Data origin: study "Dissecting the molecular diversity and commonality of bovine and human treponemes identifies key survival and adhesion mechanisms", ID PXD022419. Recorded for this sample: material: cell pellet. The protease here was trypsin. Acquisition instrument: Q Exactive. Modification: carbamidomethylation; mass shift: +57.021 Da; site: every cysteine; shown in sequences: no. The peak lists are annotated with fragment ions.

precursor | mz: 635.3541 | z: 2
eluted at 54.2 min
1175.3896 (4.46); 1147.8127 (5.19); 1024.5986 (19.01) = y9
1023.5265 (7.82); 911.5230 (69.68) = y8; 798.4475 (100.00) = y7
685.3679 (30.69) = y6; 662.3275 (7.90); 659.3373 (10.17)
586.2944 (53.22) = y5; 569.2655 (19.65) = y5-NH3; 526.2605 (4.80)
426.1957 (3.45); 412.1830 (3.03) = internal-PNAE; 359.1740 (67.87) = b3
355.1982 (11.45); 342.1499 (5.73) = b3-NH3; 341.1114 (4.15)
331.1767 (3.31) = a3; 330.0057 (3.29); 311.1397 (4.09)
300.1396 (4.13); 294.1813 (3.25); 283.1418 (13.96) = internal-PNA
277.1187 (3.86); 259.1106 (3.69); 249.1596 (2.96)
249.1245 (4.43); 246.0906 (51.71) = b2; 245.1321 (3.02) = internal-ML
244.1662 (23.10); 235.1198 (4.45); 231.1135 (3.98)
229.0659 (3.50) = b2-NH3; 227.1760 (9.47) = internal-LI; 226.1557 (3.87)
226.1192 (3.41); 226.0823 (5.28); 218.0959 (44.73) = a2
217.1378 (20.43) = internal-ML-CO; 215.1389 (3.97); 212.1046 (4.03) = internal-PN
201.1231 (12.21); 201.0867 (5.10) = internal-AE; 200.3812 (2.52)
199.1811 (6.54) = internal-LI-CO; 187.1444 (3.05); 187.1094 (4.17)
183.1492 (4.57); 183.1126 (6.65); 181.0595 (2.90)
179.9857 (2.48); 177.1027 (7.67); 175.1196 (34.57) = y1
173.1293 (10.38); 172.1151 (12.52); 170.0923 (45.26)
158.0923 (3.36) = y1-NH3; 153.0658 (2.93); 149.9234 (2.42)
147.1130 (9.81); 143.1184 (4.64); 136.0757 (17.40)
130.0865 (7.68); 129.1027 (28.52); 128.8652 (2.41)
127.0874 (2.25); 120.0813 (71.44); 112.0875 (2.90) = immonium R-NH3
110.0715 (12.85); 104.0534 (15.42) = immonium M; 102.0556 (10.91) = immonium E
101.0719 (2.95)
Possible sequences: {"NMLIIVPNAER": "99%"}
Modified residues: none
Formula: C55H96N16O16S
Calculated mass: 1268.6911 Da
Precursor error: +2.0 ppm
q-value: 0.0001
Observed mass: 1268.694 Da